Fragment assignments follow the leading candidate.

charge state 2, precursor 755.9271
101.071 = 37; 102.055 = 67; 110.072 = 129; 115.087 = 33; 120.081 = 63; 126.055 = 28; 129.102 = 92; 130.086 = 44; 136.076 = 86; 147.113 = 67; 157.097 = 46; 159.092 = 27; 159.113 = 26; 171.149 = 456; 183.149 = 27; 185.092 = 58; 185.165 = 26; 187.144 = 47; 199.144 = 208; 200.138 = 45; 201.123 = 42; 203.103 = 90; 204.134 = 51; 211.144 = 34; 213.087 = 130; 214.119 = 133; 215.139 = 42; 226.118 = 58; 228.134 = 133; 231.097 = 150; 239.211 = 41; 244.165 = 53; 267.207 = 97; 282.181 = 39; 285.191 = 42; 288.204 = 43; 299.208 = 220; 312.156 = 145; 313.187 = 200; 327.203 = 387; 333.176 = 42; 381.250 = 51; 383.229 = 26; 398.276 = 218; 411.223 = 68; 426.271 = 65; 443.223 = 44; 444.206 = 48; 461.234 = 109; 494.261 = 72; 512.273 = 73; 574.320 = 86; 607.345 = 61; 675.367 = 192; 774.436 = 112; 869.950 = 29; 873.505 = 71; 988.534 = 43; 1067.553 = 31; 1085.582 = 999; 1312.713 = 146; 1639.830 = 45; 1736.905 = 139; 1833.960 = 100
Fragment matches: 1085.582 (y10+), 171.149 (a2+), 327.203 (int VGGL), 398.276 (a5+), 199.144 (b2+), 313.187 (b4+), 675.367 (y6+), 1312.713 (y13+), 312.156 (int PDV), 214.119 (int VGG), 228.134 (int GGL), 213.087 (int PD), 774.436 (y7+), 461.234 (y4+), 129.102 (y1-H2O+), 574.320 (y5+), 512.273 (int PDVVT), 873.505 (y8+), 411.223 (int PDVV), 147.113 (y1+), 102.055 (imm(E)), 426.271 (b5+), 185.092 (int PD-CO), 204.134 (y2+), 444.206 (y4-NH3+), 187.144 (int TI-CO), 157.097 (int VG), 130.086 (y1-NH3+), 443.223 (y4-H2O+), 988.534 (y9+), 285.191 (a4+), 215.139 (int TI), 201.123 (int VT), 333.176 (y3+), 101.071 (imm(Q)), 211.144 (int LP), 183.149 (int LP-CO)
Interpretation: VVGGLPDVVTIQEGK
Assignment confidence: very high, 99%
Modifications: none; Elemental formula: C67H115N17O22; Calculated monoisotopic mass: 1509.8403 Da; Bonds covered: 12 of 14; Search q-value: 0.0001; Observed mass: 1509.840 Da; Order taken from the database: none

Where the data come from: Sample: Danio rerio. Recorded for this sample: material: larval heads. Protein digestion was performed with trypsin. Instrument of acquisition: Q Exactive. Fragment m/z values are singly charged equivalents where a charge could be assigned, and as recorded otherwise.